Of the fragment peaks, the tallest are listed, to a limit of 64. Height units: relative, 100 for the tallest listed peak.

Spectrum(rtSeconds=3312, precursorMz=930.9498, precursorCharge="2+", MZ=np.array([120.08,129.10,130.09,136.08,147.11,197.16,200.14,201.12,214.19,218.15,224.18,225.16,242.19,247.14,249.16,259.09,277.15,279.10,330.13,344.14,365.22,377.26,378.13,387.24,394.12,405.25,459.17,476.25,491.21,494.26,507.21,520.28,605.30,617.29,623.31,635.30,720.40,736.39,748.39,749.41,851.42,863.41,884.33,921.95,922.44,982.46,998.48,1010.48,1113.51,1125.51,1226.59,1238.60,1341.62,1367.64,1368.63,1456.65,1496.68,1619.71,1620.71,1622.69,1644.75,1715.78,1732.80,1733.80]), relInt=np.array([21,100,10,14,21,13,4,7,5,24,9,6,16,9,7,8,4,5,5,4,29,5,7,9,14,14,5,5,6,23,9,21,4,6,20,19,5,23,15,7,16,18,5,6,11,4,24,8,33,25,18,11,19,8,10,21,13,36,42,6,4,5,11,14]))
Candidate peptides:
- KLYDDIDFDIEEFAK, 99%
Matched intensity: 94%; Residues the ladder does not order: none
Peak identities: imm. F (120.08); y1-H2O (129.10); y1-NH3 (130.09); imm. Y (136.08); y1 (147.11); y2-H2O (200.14); y2-NH3 (201.12); a2 (214.19); y2 (218.15); b2-H2O (224.18); b2-NH3 (225.16); b2 (242.19); internal LY-CO (249.16); internal EE (259.09); internal LY (277.15); internal YD (279.10); internal DDI (344.14); y3 (365.22); a3 (377.26); internal DFD (378.13); b3-H2O (387.24); internal YDD (394.12); b3 (405.25); internal DDID (459.17); y4-H2O (476.25); internal DIDF (491.21); y4 (494.26); internal LYDD (507.21); b4 (520.28); y5-H2O (605.30); b5-H2O (617.29); y5 (623.31); b5 (635.30); y6 (736.39); b6 (748.39); y7 (851.42); b7 (863.41); parent-H2O^2+ (921.95); parent-NH3^2+ (922.44); y8 (998.48); b8 (1010.48); y9 (1113.51); b9 (1125.51); y10 (1226.59); b10 (1238.60); y11 (1341.62); b11 (1367.64); b11 M+1 (1368.63); y12 (1456.65); b12 (1496.68); y13 (1619.71); y13 M+1 (1620.71); y14-NH3 (1715.78); y14 (1732.80); y14 M+1 (1733.80)

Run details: The sample analysed here came from Homo sapiens. Fragment ions were generated by HCD.